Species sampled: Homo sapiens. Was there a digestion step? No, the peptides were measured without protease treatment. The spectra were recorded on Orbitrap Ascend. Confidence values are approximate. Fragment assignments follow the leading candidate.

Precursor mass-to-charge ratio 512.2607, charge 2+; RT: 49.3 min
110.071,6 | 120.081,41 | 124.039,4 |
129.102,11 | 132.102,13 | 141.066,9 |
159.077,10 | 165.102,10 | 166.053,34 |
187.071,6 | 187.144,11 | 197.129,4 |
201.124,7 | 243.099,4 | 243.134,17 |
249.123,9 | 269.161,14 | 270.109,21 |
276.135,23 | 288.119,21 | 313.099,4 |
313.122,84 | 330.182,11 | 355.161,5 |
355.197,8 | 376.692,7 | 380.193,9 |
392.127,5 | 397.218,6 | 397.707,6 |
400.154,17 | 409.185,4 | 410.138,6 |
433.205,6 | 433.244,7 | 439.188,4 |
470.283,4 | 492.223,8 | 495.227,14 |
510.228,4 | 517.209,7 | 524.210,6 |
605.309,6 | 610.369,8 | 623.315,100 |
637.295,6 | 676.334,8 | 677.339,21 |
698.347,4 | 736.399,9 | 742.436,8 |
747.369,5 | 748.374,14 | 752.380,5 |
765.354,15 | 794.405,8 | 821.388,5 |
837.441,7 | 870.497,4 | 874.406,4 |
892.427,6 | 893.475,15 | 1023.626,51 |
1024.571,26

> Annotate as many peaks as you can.
y5 623.315 | b3 288.119 | b3-H2O 270.109 | y2 269.161 | y1 132.102 | a2 159.077 | y3-NH3 380.193 | y6 736.399 | int. PEQH 492.223 | y7 837.441 | H immonium 110.071 | b2 187.071 | y5-H2O 605.309 | y3 397.218 | int. PEQ 355.161 | b8-H2O 874.406

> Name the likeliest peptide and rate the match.
GETLPEQHL 0.99

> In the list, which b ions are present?
b2 and b3.

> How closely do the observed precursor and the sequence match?
Error +3.5 ppm vs. calculated m/z 512.2589.

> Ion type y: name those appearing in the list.
y1, y2, y3, y5, y6 and y7.

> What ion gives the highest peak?
That's y5 at m/z 623.315, in other words the last 5 residues (PEQHL), charge 1+.